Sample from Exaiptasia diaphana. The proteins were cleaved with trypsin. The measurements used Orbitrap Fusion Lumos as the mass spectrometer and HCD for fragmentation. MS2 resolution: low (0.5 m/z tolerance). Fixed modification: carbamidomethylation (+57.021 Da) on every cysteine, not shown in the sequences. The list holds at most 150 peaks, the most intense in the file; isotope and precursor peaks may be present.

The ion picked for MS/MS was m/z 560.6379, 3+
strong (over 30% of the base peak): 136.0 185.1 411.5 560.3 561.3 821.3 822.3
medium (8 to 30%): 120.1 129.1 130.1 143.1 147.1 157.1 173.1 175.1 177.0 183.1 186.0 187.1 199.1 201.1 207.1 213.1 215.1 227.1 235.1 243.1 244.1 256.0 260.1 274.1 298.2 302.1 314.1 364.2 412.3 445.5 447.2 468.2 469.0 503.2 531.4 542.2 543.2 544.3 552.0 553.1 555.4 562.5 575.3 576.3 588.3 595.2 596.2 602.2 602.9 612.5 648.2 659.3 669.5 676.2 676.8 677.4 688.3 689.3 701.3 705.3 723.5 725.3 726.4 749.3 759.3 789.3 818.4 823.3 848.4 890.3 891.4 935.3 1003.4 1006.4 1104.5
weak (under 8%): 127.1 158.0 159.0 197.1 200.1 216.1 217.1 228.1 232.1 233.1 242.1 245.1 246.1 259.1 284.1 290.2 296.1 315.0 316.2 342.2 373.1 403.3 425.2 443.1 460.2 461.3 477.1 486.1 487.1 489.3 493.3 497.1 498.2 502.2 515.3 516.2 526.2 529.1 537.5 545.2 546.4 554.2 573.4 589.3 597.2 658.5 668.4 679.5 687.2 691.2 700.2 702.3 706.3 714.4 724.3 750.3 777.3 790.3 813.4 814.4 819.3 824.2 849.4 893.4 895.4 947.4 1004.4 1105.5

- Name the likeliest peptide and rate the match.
  YAEIVTLTLNDGSKR
Confidence: high, 99%

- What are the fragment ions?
  - y1, 175.1
- y4, 447.2
- y6, 676.2
- y7, 789.3
- y8, 890.3
- y9, 1003.4
- y9^2, 502.2
- y10, 1104.5
- y11^2, 602.2
- y13^2, 723.5
- b2, 235.1
- b3, 364.2
- b4, 477.1
- b5, 576.3
- b13^2, 689.3
- y3-NH3, 373.1
- a2, 207.1
- imm. Y, 136.0
- y10 13C, 1105.5